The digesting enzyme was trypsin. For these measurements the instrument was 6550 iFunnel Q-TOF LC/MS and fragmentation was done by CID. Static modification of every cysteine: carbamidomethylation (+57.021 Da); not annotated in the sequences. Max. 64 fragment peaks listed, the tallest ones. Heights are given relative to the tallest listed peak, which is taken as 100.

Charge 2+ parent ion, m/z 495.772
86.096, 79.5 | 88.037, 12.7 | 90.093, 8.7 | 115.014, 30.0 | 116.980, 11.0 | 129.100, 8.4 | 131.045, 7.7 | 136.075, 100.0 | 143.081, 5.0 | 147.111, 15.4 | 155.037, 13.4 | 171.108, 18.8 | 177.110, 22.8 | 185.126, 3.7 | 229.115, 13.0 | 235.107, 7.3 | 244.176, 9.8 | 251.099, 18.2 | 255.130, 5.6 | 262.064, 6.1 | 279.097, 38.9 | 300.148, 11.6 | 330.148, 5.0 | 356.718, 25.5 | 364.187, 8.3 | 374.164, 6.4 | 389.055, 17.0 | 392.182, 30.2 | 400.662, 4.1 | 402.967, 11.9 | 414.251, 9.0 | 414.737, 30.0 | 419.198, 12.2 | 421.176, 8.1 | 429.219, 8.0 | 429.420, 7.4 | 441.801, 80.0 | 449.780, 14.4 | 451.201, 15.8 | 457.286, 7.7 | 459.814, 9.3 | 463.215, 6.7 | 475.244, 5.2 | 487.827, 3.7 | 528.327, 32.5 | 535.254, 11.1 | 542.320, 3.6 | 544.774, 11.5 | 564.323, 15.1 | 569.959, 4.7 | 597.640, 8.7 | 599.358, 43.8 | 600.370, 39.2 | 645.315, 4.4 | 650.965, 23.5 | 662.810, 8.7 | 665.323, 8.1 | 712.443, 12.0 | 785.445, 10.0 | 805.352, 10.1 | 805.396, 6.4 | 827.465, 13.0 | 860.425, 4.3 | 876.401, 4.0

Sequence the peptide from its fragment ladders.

Precursor at m/z 495.772 and 2+, hence neutral mass 989.529 Da.

From a start of water plus a proton (19.018), the y ions read from the C-terminal end:
y1 147.111: +128.093 = K
y? 457.286: +310.175 = a gap, not read here
y? 528.327: +71.041 = A
y? 599.358: +71.031 = A
y? 712.443: +113.085 = L/I
y? 827.465: +115.022 = D
How far from the last y ion to MH+? 163.07 = Y

Reading from the N-terminal end, the b series starts at a proton (1.007):
b2 279.097: +278.090 = a mass that would fit D + Y, or F + M, or M + M(+15.99)
b3 392.182: +113.085 = L/I
b4 463.215: +71.033 = A

So far the sequence reads YDLAA[310.175 Da]K, with masses in place of the unread parts. L = Leu or Ile.

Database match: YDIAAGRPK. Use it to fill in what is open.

Gap 310.175 -> GRP (310.175)
Calculated mass 989.529 Da; observed 989.529 Da.

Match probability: 99%
What each peak is: 86.096 [imm. L/I] | 88.037 [imm. D] | 129.100 [y1-H2O+] | 136.075 [imm. Y] | 147.111 [y1+] | 251.099 [a2+] | 279.097 [b2+] | 356.718 [y7++] | 364.187 [a3+] | 374.164 [b3-H2O+] | 392.182 [b3+] | 457.286 [y4+] | 463.215 [b4+] | 528.327 [y5+] | 599.358 [y6+] | 712.443 [y7+] | 827.465 [y8+]